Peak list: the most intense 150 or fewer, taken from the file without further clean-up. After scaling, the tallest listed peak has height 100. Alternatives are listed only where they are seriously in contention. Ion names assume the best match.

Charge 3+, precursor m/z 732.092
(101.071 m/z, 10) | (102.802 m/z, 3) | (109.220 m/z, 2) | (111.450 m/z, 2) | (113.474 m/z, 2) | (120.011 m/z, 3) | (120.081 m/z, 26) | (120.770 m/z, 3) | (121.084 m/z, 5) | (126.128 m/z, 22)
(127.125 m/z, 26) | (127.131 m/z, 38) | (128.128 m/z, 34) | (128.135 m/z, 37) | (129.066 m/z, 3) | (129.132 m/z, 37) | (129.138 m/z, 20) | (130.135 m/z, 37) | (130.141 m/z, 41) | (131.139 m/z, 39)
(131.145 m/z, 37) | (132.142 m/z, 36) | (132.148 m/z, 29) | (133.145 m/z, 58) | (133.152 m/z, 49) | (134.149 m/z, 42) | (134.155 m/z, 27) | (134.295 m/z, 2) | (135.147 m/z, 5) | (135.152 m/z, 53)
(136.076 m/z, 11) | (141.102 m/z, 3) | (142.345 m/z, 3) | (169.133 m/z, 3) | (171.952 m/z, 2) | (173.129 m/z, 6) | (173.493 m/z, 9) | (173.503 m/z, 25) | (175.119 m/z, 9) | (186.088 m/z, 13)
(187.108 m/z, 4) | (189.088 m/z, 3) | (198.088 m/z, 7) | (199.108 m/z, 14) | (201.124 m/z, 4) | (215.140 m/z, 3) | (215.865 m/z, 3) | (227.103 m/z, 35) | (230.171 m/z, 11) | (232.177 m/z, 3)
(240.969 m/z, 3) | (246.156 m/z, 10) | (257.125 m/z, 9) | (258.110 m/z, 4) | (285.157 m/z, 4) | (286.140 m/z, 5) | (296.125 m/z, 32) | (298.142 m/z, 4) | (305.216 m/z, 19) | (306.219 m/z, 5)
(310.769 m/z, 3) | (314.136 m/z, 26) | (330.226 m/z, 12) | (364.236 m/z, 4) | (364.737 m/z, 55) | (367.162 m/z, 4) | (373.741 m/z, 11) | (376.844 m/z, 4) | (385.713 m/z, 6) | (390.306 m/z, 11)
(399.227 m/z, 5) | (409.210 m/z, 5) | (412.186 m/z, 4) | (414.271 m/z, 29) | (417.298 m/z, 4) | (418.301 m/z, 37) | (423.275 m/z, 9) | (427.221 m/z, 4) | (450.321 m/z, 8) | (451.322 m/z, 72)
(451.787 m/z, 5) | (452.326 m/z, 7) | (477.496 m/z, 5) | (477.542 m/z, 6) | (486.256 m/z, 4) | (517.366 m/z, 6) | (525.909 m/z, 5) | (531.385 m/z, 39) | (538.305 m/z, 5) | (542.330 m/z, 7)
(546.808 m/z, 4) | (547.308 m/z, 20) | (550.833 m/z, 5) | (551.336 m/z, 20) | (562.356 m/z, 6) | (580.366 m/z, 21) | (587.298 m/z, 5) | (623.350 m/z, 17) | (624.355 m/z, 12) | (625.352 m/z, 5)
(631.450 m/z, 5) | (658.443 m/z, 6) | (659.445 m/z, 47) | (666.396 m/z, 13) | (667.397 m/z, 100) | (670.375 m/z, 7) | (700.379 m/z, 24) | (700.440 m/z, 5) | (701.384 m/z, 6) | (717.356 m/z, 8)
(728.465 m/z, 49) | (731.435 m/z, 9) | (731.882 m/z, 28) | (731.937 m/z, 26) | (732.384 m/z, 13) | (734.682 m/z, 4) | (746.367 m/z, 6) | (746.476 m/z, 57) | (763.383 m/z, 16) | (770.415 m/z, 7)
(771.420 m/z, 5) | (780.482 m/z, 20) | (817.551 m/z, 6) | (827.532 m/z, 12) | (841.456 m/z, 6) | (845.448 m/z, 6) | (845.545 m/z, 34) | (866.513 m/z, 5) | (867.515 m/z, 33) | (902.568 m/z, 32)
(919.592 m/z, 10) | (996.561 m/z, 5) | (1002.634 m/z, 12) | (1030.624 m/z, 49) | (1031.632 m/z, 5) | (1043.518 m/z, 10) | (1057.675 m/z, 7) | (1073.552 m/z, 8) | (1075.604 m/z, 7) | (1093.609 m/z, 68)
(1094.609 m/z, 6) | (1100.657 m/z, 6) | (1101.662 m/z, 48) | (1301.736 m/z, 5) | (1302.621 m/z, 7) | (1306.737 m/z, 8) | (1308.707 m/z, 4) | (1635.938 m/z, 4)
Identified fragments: [(451.322, "y1"), (580.366, "y2"), (667.397, "y3"), (780.482, "y4"), (867.515, "y5"), (996.561, "y6"), (1093.609, "y7"), (547.308, "y7++"), (418.301, "b1"), (531.385, "b2"), (659.445, "b3"), (746.476, "b4"), (845.545, "b5"), (902.568, "b6"), (1030.624, "b7"), (1101.662, "b8"), (562.356, "y2-H2O"), (1075.604, "y7-H2O"), (538.305, "y7-H2O++"), (728.465, "b4-H2O"), (827.532, "b5-H2O"), (390.306, "a1"), (631.450, "a3"), (817.551, "a5"), (1002.634, "a7"), (173.129, "SI-CO internal"), (186.088, "GQ internal"), (187.108, "SV internal"), (199.108, "PE-CO internal"), (201.124, "SI internal"), (227.103, "PE internal"), (257.125, "GQA internal"), (285.157, "VGQ internal"), (296.125, "PES-H2O internal"), (298.142, "APE internal"), (314.136, "PES internal"), (427.221, "PESI internal"), (101.071, "Imm-Q"), (305.216, "whole tag"), (126.128, "tag reporter"), (127.125, "tag reporter"), (127.131, "tag reporter"), (128.128, "tag reporter"), (128.135, "tag reporter"), (129.132, "tag reporter"), (129.138, "tag reporter"), (130.135, "tag reporter"), (130.141, "tag reporter"), (131.139, "tag reporter"), (131.145, "tag reporter"), (132.142, "tag reporter"), (132.148, "tag reporter"), (133.145, "tag reporter"), (133.152, "tag reporter"), (134.149, "tag reporter"), (134.155, "tag reporter"), (135.147, "tag reporter"), (135.152, "tag reporter"), (306.219, "whole tag iso1"), (452.326, "y1 iso1"), (1031.632, "b7 iso1"), (1094.609, "y7 iso1")]
Top candidate: (tmtpro)-LLQSVGQAPESISEK(tmtpro) - 0.99
PTMs: a TMTpro tag on the N-terminus and a TMTpro tag on K15
Molecular formula: C84[13C]14H166N20[15N]4O31
Explained intensity: 70%
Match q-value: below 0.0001
Species: Mus musculus

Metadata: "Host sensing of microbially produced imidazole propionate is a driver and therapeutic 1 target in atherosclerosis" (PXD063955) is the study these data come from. Source species: Mus musculus. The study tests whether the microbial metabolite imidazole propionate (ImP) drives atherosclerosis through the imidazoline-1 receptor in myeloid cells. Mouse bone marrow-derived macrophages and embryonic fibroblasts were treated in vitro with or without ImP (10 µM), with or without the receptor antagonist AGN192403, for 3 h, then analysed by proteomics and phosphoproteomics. Digested with trypsin. Fragmentation: HCD; instrument: Orbitrap Fusion.